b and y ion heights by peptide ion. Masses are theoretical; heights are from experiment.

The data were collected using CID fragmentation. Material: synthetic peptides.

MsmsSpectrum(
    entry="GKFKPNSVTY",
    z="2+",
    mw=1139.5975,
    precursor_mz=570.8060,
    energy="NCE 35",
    ions=[(182.081, 84, "y1"), (186.124, 78, "b2"), (279.674, 1, "b5 2+"), (283.129, 490, "y2"), (333.192, 73, "b3"), (380.211, 14, "b7 2+"), (382.197, 11, "y3"), (404.714, 2, "y7 2+"), (429.745, 71, "b8 2+"), (461.287, 256, "b4"), (469.229, 11, "y4"), (480.269, 628, "b9 2+"), (542.295, 12, "y9 2+"), (558.340, 12, "b5"), (583.272, 8, "y5"), (672.383, 53, "b6"), (680.325, 331, "y6"), (759.415, 46, "b7"), (808.420, 106, "y7"), (858.483, 1000, "b8"), (955.488, 382, "y8"), (959.531, 118, "b9")]
)

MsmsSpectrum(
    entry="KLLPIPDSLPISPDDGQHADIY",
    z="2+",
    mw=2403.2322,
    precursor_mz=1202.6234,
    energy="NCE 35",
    ions=[(355.270, 32, "b3"), (410.192, 9, "y3"), (452.323, 24, "b4"), (481.229, 17, "y4"), (565.407, 175, "b5"), (594.374, 42, "b11 2+"), (609.257, 65, "y11 2+"), (618.288, 78, "y5"), (662.460, 52, "b6"), (686.416, 30, "b13 2+"), (714.326, 46, "y13 2+"), (746.347, 26, "y6"), (777.487, 224, "b7"), (801.443, 24, "b15 2+"), (803.368, 222, "y7"), (814.384, 45, "y15 2+"), (829.954, 41, "b16 2+"), (864.519, 85, "b8"), (871.897, 27, "y16 2+"), (893.983, 41, "b17 2+"), (918.395, 191, "y8"), (920.423, 256, "y17 2+"), (962.512, 135, "b18 2+"), (976.965, 70, "y18 2+"), (977.603, 654, "b9"), (998.031, 301, "b19 2+"), (1025.492, 156, "y19 2+"), (1033.422, 83, "y9"), (1055.544, 916, "b20 2+"), (1074.656, 93, "b10"), (1082.034, 139, "y20 2+"), (1112.086, 1000, "b21 2+"), (1130.475, 421, "y10"), (1138.576, 245, "y21 2+"), (1187.740, 283, "b11"), (1217.507, 275, "y11"), (1274.772, 262, "b12"), (1330.591, 21, "y12"), (1371.825, 19, "b13"), (1427.644, 638, "y13"), (1486.852, 231, "b14"), (1540.728, 49, "y14"), (1601.879, 356, "b15"), (1627.760, 295, "y15"), (1658.900, 71, "b16"), (1742.787, 42, "y16"), (1786.958, 133, "b17"), (1839.840, 388, "y17"), (1924.017, 1, "b18"), (1952.924, 14, "y18"), (1995.055, 8, "b19")]
)

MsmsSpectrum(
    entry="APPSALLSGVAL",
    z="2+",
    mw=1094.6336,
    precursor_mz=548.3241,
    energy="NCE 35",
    ions=[(169.097, 7, "b2"), (203.139, 325, "y2"), (302.207, 29, "y3"), (353.182, 5, "b4"), (359.229, 94, "y4"), (424.219, 123, "b5"), (446.261, 850, "y5"), (537.303, 412, "b6"), (559.345, 377, "y6"), (650.387, 1000, "b7"), (672.429, 211, "y7"), (737.419, 152, "b8"), (743.466, 34, "y8"), (794.441, 15, "b9"), (893.509, 910, "b10"), (964.546, 490, "b11")]
)

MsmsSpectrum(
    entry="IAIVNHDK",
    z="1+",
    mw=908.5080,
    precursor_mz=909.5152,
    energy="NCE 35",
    ions=[(262.140, 4, "y2"), (298.213, 10, "b3"), (397.281, 12, "b4"), (399.199, 163, "y3"), (511.324, 24, "b5"), (513.242, 227, "y4"), (612.310, 220, "y5"), (648.383, 418, "b6"), (725.394, 174, "y6"), (763.410, 1000, "b7"), (796.431, 38, "y7")]
)

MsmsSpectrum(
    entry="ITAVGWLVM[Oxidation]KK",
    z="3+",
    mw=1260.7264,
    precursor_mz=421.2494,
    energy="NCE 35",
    ions=[(147.113, 1, "y1"), (215.139, 90, "b2"), (261.159, 5, "y4 2+"), (275.208, 1, "y2"), (286.176, 2, "b3"), (317.701, 4, "y5 2+"), (385.245, 8, "b4"), (410.741, 3, "y6 2+"), (422.243, 1, "y3"), (439.252, 41, "y7 2+"), (442.266, 1, "b5"), (488.786, 35, "y8 2+"), (521.312, 10, "y4"), (524.305, 1000, "y9 2+"), (558.318, 4, "b10 2+"), (574.828, 395, "y10 2+"), (628.345, 3, "b6"), (634.396, 4, "y5"), (741.429, 1, "b7"), (820.475, 1, "y6"), (840.498, 1, "b8"), (877.496, 4, "y7"), (976.565, 1, "y8"), (987.533, 1, "b9")]
)

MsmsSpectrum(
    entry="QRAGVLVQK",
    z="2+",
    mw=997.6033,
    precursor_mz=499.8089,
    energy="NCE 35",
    ions=[(147.113, 78, "y1"), (207.116, 6, "b4 2+"), (244.166, 55, "y4 2+"), (275.171, 142, "y2"), (285.167, 7, "b2"), (313.193, 23, "b6 2+"), (322.211, 10, "y6 2+"), (356.204, 65, "b3"), (362.727, 50, "b7 2+"), (374.240, 39, "y3"), (413.226, 457, "b4"), (426.756, 57, "b8 2+"), (435.780, 75, "y8 2+"), (487.324, 149, "y4"), (586.392, 36, "y5"), (625.378, 50, "b6"), (643.414, 27, "y6"), (714.451, 6, "y7"), (724.446, 1000, "b7"), (852.505, 797, "b8"), (870.552, 179, "y8")]
)

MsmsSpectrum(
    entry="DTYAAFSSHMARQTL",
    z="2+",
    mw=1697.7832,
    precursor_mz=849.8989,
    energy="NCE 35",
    ions=[(361.208, 22, "y3"), (380.145, 42, "b3"), (451.182, 70, "b4"), (472.243, 56, "y8 2+"), (490.709, 16, "b9 2+"), (517.309, 136, "y4"), (522.219, 110, "b5"), (556.229, 37, "b10 2+"), (588.346, 242, "y5"), (589.293, 151, "y10 2+"), (624.811, 115, "y11 2+"), (660.330, 171, "y12 2+"), (669.288, 188, "b6"), (669.798, 188, "b12 2+"), (719.387, 517, "y6"), (733.828, 248, "b13 2+"), (741.862, 166, "y13 2+"), (756.320, 85, "b7"), (784.352, 729, "b14 2+"), (792.385, 1000, "y14 2+"), (843.352, 7, "b8"), (856.446, 103, "y7"), (943.478, 245, "y8"), (980.411, 78, "b9"), (1030.510, 408, "y9"), (1111.451, 131, "b10"), (1177.578, 350, "y10"), (1182.488, 129, "b11"), (1248.615, 184, "y11"), (1319.652, 67, "y12"), (1338.590, 88, "b12"), (1466.648, 11, "b13"), (1482.716, 7, "y13"), (1567.696, 1, "b14")]
)

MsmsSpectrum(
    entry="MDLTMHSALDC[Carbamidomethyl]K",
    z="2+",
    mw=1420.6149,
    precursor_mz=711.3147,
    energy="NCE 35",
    ions=[(247.075, 43, "b2"), (307.143, 1000, "y2"), (347.165, 33, "y6 2+"), (360.159, 86, "b3"), (365.157, 36, "b6 2+"), (422.170, 200, "y3"), (444.191, 79, "b8 2+"), (461.206, 127, "b4"), (481.215, 62, "y8 2+"), (500.733, 29, "b9 2+"), (531.739, 71, "y9 2+"), (535.254, 191, "y4"), (592.247, 42, "b5"), (606.292, 209, "y5"), (638.262, 66, "b11 2+"), (645.794, 186, "y11 2+"), (693.324, 461, "y6"), (729.306, 161, "b6"), (816.338, 80, "b7"), (830.383, 505, "y7"), (887.375, 99, "b8"), (961.423, 204, "y8"), (1000.459, 119, "b9"), (1062.471, 141, "y9"), (1115.486, 450, "b10"), (1175.555, 14, "y10"), (1275.517, 26, "b11"), (1290.582, 9, "y11")]
)

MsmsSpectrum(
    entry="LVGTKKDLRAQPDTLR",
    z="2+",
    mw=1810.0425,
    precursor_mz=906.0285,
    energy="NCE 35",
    ions=[(270.181, 7, "b3"), (288.203, 14, "y2"), (371.229, 59, "b4"), (389.251, 592, "y3"), (428.269, 2, "b8 2+"), (478.767, 5, "y8 2+"), (499.324, 45, "b5"), (504.278, 17, "y4"), (506.319, 1, "b9 2+"), (535.309, 325, "y9 2+"), (592.823, 37, "y10 2+"), (601.330, 160, "y5"), (605.867, 18, "b11 2+"), (627.419, 83, "b6"), (654.393, 3, "b12 2+"), (656.870, 39, "y11 2+"), (711.907, 60, "b13 2+"), (720.918, 65, "y12 2+"), (729.389, 56, "y6"), (742.446, 500, "b7"), (762.431, 51, "b14 2+"), (771.442, 33, "y13 2+"), (799.952, 66, "y14 2+"), (800.426, 295, "y7"), (818.973, 102, "b15 2+"), (849.487, 43, "y15 2+"), (855.530, 50, "b8"), (956.527, 19, "y8"), (1011.631, 120, "b9"), (1069.611, 819, "y9"), (1082.668, 52, "b10"), (1184.638, 74, "y10"), (1210.727, 208, "b11"), (1307.779, 16, "b12"), (1312.733, 12, "y11"), (1422.806, 1000, "b13"), (1440.828, 22, "y12"), (1523.854, 12, "b14"), (1541.876, 3, "y13"), (1636.938, 126, "b15")]
)

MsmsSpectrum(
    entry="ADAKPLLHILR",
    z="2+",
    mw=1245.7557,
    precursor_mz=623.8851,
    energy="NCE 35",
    ions=[(175.119, 1, "y1"), (187.071, 3, "b2"), (242.132, 1, "b5 2+"), (258.108, 6, "b3"), (288.203, 11, "y2"), (326.219, 5, "y5 2+"), (355.216, 3, "b7 2+"), (382.761, 1, "y6 2+"), (386.203, 8, "b4"), (401.287, 20, "y3"), (431.287, 167, "y7 2+"), (480.287, 5, "b9 2+"), (483.256, 8, "b5"), (495.335, 75, "y8 2+"), (530.853, 656, "y9 2+"), (536.829, 8, "b10 2+"), (538.346, 74, "y4"), (588.367, 28, "y10 2+"), (596.340, 18, "b6"), (651.430, 36, "y5"), (709.424, 30, "b7"), (764.514, 29, "y6"), (846.483, 16, "b8"), (861.567, 1000, "y7"), (959.567, 12, "b9"), (989.662, 9, "y8"), (1060.699, 5, "y9"), (1072.651, 23, "b10")]
)

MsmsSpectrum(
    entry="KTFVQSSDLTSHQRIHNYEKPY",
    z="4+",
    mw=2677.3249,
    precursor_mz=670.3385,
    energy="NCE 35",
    ions=[(189.113, 1, "b3 2+"), (204.118, 2, "y3 2+"), (230.150, 13, "b2"), (279.134, 252, "y2"), (302.676, 7, "b5 2+"), (317.484, 2, "y7 3+"), (346.192, 5, "b6 2+"), (350.171, 5, "y5 2+"), (355.178, 12, "y8 3+"), (377.218, 17, "b3"), (407.193, 63, "y6 2+"), (407.212, 63, "y9 3+"), (407.229, 63, "y3"), (444.558, 12, "b12 3+"), (447.222, 17, "b8 2+"), (449.898, 18, "y10 3+"), (475.722, 23, "y7 2+"), (476.287, 67, "b4"), (487.244, 10, "b13 3+"), (495.585, 64, "y11 3+"), (503.764, 20, "b9 2+"), (524.595, 135, "y12 3+"), (532.264, 28, "y8 2+"), (536.271, 52, "y4"), (539.278, 70, "b14 3+"), (554.288, 29, "b10 2+"), (558.278, 113, "y13 3+"), (576.972, 32, "b15 3+"), (595.973, 633, "y14 3+"), (604.345, 76, "b5"), (610.315, 104, "y9 2+"), (622.659, 73, "b16 3+"), (634.315, 109, "y15 3+"), (663.326, 37, "y16 3+"), (674.344, 35, "y10 2+"), (691.377, 19, "b6"), (692.336, 96, "y17 3+"), (699.335, 39, "y5"), (730.362, 34, "b13 2+"), (735.022, 163, "y18 3+"), (742.873, 197, "y11 2+"), (758.042, 159, "b19 3+"), (768.045, 285, "y19 3+"), (778.409, 36, "b7"), (786.389, 267, "y12 2+"), (800.740, 467, "b20 3+"), (808.413, 20, "b14 2+"), (813.378, 70, "y6"), (817.068, 439, "y20 3+"), (836.913, 255, "y13 2+"), (850.751, 1000, "y21 3+"), (864.955, 31, "b15 2+"), (893.436, 415, "b8"), (893.455, 415, "y14 2+"), (933.484, 55, "b16 2+"), (950.437, 105, "y7"), (990.506, 35, "b17 2+"), (994.485, 112, "y16 2+"), (1006.520, 43, "b9"), (1038.001, 338, "y17 2+"), (1063.521, 41, "y8"), (1102.030, 174, "y18 2+"), (1107.568, 24, "b10"), (1136.559, 188, "b19 2+"), (1151.564, 134, "y19 2+"), (1194.600, 18, "b11"), (1219.622, 5, "y9"), (1225.098, 5, "y20 2+"), (1275.622, 1, "y21 2+"), (1331.659, 5, "b12"), (1484.739, 2, "y11")]
)

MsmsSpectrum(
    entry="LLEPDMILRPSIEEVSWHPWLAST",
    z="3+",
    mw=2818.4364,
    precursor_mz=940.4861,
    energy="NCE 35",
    ions=[(278.135, 20, "y3"), (356.218, 373, "b3"), (391.219, 43, "y4"), (406.208, 5, "y7 2+"), (453.271, 28, "b4"), (499.248, 5, "y8 2+"), (541.307, 158, "b9 2+"), (568.298, 136, "b5"), (577.298, 63, "y5"), (589.834, 15, "b10 2+"), (592.298, 29, "y10 2+"), (656.820, 52, "y11 2+"), (674.351, 331, "y6"), (699.338, 291, "b6"), (811.410, 598, "y7"), (812.422, 491, "b7"), (821.399, 135, "y14 2+"), (868.469, 580, "b15 2+"), (869.925, 463, "y15 2+"), (911.985, 683, "b16 2+"), (925.506, 324, "b8"), (947.976, 37, "y16 2+"), (997.489, 456, "y8"), (1005.024, 816, "b17 2+"), (1081.607, 492, "b9"), (1084.521, 810, "y9"), (1122.080, 85, "b19 2+"), (1126.580, 360, "y19 2+"), (1183.589, 254, "y10"), (1184.094, 254, "y20 2+"), (1215.120, 1000, "b20 2+"), (1265.692, 18, "b11"), (1312.632, 77, "y11"), (1378.776, 47, "b12"), (1441.675, 69, "y12"), (1507.819, 46, "b13"), (1554.759, 16, "y13"), (1636.861, 49, "b14"), (1641.791, 7, "y14"), (1735.930, 36, "b15"), (1738.844, 93, "y15")]
)

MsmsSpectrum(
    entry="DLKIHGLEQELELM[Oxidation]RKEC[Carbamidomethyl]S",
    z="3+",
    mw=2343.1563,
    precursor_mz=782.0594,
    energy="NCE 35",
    ions=[(229.118, 3, "b2"), (262.113, 3, "y4 2+"), (266.081, 13, "y2"), (304.182, 1, "b5 2+"), (340.163, 9, "y5 2+"), (357.213, 32, "b3"), (389.235, 2, "b7 2+"), (395.123, 6, "y3"), (413.681, 5, "y6 2+"), (470.223, 160, "y7 2+"), (470.297, 160, "b4"), (517.785, 6, "b9 2+"), (523.218, 19, "y4"), (534.744, 10, "y8 2+"), (582.306, 20, "b10 2+"), (591.286, 42, "y9 2+"), (607.356, 82, "b5"), (638.848, 25, "b11 2+"), (655.808, 21, "y10 2+"), (664.378, 28, "b6"), (679.319, 51, "y5"), (703.370, 35, "b12 2+"), (719.837, 25, "y11 2+"), (759.912, 17, "b13 2+"), (784.358, 1, "y12 2+"), (826.355, 28, "y6"), (833.429, 9, "b14 2+"), (840.900, 60, "y13 2+"), (869.411, 468, "y14 2+"), (906.504, 377, "b8"), (911.480, 24, "b15 2+"), (937.940, 1000, "y15 2+"), (939.439, 353, "y7"), (975.527, 65, "b16 2+"), (994.482, 564, "y16 2+"), (1034.563, 12, "b9"), (1040.049, 59, "b17 2+"), (1058.530, 68, "y17 2+"), (1068.481, 24, "y8"), (1163.605, 23, "b10"), (1181.565, 13, "y9"), (1276.690, 6, "b11"), (1310.608, 5, "y10"), (1405.732, 10, "b12"), (1438.667, 5, "y11"), (1518.816, 2, "b13"), (1567.709, 2, "y12"), (1680.793, 1, "y13"), (1737.815, 1, "y14")]
)